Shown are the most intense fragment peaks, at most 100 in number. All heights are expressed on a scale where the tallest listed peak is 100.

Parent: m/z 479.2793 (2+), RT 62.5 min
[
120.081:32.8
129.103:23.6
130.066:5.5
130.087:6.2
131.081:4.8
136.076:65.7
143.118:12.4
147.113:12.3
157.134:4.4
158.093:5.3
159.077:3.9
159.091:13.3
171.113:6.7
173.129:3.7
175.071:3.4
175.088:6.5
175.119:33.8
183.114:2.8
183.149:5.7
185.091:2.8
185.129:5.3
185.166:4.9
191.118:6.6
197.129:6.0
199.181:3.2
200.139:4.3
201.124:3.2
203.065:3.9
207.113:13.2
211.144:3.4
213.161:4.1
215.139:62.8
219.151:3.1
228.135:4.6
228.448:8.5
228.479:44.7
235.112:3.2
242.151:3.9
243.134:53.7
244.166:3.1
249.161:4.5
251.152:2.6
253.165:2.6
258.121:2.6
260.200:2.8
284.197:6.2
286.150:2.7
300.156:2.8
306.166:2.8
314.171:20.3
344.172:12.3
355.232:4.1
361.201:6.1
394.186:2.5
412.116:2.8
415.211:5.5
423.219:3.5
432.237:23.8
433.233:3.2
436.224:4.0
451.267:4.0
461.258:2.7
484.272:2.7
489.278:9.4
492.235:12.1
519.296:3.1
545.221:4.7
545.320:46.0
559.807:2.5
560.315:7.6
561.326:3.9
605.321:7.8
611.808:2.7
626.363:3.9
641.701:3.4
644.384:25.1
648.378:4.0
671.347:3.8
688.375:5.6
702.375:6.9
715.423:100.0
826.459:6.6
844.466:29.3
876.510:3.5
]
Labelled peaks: 175.119 [y1+ +R] | 361.201 [y2+ +W] | 432.237 [y3+ +A] | 545.320 [y4+ +L] | 644.384 [y5+ +V] | 715.423 [y6+ +A] | 844.466 [y7+ +E] | 243.134 [b2+ +LE] | 314.171 [b3+ +A] | 158.093 [y1-NH3+] | 344.172 [y2-NH3+] | 415.211 [y3-NH3+] | 826.459 [y7-H2O+] | 215.139 [a2+] | 143.118 [int(AV-CO)] | 157.134 [int(LA-CO)] | 171.113 [int(AV)] | 185.129 [int(LA)] | 185.166 [int(VL-CO)] | 213.161 [int(VL)] | 284.197 [int(AVL)] | 300.156 [int(EAV)] | 355.232 [int(AVLA)] | 159.091 [Imm-W]
Interpretation: LEAVLAWR (prob. 0.99)
Modified residues: none
Error: -0.3 ppm
Share of listed intensity explained: 54%
Cleavages seen: 7 of 7
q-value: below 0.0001

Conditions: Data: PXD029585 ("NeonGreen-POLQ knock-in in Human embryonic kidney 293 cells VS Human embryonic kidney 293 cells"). Sample species: Homo sapiens. Experimental condition: strain: HEK-293T; material: nuclear extract; extract: mNeonGreen-Trap immunoprecipitation. Proteolytic enzyme: trypsin. Acquired on Orbitrap Exploris 480 with HCD.